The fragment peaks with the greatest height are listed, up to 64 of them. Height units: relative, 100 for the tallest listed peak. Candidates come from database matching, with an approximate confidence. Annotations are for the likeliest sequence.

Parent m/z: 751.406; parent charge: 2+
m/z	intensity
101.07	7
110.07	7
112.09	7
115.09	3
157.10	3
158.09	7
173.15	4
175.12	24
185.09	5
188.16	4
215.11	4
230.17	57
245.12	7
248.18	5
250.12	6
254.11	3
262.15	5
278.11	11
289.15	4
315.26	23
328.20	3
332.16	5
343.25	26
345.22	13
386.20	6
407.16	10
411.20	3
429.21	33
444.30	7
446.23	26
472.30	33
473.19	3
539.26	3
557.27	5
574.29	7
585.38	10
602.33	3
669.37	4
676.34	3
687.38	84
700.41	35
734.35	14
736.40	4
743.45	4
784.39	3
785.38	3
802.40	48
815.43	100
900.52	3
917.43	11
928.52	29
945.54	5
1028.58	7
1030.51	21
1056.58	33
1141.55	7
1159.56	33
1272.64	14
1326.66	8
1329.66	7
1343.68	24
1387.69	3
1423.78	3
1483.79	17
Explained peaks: immonium Q = 101.07, immonium R-NH3 = 112.09, internal PS-CO = 157.10, y1-NH3+ = 158.09, y1+ = 175.12, internal PS = 185.09, tag ion = 230.17, y2-NH3+ = 245.12, y2+ = 262.15, a1+ = 315.26, y3-NH3+ = 332.16, b1+ = 343.25, y4-NH3+ = 429.21, a2+ = 444.30, y4+ = 446.23, b2+ = 472.30, internal ELDD = 473.19, y5-NH3+ = 557.27, y5+ = 574.29, b3+ = 585.38, y6-H2O+ = 669.37, y6+ = 687.38, b4+ = 700.41, y7-H2O+ = 784.39, y7-NH3+ = 785.38, y7+ = 802.40, b5+ = 815.43, a6+ = 900.52, y8+ = 917.43, b6+ = 928.52, a7+ = 1028.58, y9+ = 1030.51, b7+ = 1056.58, y10-H2O+ = 1141.55, y10+ = 1159.56
Best match: (+229.16)-IELDDIQPSSR
Estimated probability: 99%
Other possibilities: none
Modified residues: a TMT 6/10/11-plex tag on the N-terminus
Elemental formula: C61[13C]4H109N16[15N]O23
Explained intensity: 78%
Bond coverage: 9 of 10
Neutral mass: 1500.797 Da

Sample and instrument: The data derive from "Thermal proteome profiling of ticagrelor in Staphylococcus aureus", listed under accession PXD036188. The sample material stems from Staphylococcus aureus. Experimental condition: tmt mix: ticagrelor doses and temperatures (2D thermal proteome profiling). Protein digestion was performed with trypsin. Spectrometer: Q Exactive.